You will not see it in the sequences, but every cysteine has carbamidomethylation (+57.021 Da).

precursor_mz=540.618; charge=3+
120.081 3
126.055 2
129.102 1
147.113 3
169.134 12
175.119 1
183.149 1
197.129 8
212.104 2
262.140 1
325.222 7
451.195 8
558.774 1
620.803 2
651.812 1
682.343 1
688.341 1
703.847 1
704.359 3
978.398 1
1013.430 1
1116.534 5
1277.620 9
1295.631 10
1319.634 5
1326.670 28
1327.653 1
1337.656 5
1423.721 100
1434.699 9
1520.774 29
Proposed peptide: VPPPINQFTQTLDK with a sodium ion in place of a proton (+21.982 Da) (unlocalised)
Est. probability: 40%
Also possible: none of these (confidence 60%)
Fragment assignments: 147.11 (y1); 1116.53 (y9); 558.77 (y9++); 1326.67 (y11); 1423.72 (y12); 1520.77 (y13); 197.13 (b2); 129.10 (y1-H2O); 703.85 (y12-NH3++); 169.13 (a2); 120.08 (F immonium)

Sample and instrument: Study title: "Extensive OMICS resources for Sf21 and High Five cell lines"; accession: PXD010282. Organisms in this study: Spodoptera frugiperda and Trichoplusia ni. Sample details: strain: High Five; material: cells; extract: tryptic peptides, high pH reversed-phase prefractionated; method: MaxQuant Andromeda peak list, HCD FTMS. The sample was digested using trypsin. Note that fragments of known charge are reported as if singly charged.